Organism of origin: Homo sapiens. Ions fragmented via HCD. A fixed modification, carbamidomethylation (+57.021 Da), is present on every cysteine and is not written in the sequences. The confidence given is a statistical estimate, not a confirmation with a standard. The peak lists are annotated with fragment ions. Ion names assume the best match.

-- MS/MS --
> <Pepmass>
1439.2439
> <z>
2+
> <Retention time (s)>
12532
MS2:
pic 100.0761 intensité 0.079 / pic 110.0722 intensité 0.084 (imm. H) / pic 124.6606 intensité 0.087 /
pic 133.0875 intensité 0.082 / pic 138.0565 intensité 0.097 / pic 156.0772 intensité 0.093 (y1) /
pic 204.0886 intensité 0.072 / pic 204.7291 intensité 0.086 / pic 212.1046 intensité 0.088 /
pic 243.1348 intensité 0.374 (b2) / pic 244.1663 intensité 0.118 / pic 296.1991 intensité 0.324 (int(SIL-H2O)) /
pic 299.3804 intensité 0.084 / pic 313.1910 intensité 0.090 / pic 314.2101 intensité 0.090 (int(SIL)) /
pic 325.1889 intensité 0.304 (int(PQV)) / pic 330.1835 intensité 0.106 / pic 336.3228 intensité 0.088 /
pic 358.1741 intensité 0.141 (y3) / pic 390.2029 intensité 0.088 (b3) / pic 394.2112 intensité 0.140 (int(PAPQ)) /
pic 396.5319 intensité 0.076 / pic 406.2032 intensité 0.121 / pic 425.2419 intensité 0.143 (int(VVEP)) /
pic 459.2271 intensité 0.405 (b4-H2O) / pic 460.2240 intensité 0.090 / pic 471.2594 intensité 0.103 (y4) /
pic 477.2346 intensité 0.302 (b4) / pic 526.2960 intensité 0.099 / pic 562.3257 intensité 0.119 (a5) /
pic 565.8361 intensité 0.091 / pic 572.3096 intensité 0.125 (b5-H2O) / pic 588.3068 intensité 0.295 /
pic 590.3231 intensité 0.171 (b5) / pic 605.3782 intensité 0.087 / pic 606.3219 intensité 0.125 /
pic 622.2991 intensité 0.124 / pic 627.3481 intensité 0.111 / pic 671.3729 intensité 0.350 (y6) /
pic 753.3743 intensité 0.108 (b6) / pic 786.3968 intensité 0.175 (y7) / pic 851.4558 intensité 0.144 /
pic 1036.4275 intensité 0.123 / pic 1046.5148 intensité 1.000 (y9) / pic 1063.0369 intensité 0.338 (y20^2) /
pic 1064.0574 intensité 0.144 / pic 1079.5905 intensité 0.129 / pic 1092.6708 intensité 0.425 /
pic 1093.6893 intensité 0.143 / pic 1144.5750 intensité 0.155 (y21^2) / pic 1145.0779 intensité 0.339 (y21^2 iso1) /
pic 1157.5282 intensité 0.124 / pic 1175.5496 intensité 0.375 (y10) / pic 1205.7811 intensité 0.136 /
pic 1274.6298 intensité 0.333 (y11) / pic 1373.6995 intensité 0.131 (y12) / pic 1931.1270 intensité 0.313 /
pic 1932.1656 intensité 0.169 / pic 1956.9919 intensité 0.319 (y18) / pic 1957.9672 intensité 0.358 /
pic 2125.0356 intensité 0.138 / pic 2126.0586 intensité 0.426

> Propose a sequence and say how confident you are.
LEFSIYPAPQVSTAVVEPYN(deam)SILTTH
Assignment confidence: 0.99
Lower-ranked matches: none

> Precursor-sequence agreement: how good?
We calculate m/z 1439.2315, so the error is +8.6 ppm.

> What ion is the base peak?
The peak at m/z 1046.5148 is assigned to y9, which represents the last 9 residues (PYNSILTTH), charge 1+.

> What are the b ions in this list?
b2, b3, b4, b5 and b6.

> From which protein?
Tubulin alpha-1A chain (TUBA1A, Q71U36), residues 167 to 192 (not unique: other genes encoding it, 3).